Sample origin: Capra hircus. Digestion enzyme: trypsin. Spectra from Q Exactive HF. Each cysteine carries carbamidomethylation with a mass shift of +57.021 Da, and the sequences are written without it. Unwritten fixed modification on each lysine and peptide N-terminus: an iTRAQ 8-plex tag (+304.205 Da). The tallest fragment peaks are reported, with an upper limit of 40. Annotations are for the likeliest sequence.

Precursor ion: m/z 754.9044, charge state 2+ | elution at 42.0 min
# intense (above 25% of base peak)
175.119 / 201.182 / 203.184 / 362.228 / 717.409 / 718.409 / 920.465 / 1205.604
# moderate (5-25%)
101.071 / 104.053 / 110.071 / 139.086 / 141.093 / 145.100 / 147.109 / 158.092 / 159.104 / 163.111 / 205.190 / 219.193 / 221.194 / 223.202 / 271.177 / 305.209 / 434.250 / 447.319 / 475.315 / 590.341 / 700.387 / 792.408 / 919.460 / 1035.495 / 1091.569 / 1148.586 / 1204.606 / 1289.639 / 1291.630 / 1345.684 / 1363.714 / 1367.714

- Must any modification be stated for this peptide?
  No, nothing to report.

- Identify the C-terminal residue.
  Arginine (R)

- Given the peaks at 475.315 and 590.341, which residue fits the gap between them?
  Gap of 115.026 observed, consistent with residue mass 115.027 for aspartate (D).

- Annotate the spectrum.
  Q immonium 101.07 | M immonium 104.05 | y1-NH3 158.09 | y1 175.12 | y2-NH3 271.18 | b1 362.23 | a2 447.32 | b2 475.32 | b3 590.34 | y6-NH3 700.39 | y6 717.41 | b5 792.41 | y8 919.46 | b6 920.47 | b9-NH3 1204.61

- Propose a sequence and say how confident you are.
  GLDSDQLGMLR
How sure: 0.99

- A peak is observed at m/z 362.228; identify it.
  The m/z 362.228 peak is b1, meaning the first residue (G), charge 1+.

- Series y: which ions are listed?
  y1, y6 and y8.

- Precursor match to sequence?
  The error is -1.9 ppm relative to the theoretical m/z of 754.9058.

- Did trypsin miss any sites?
  Count: 0.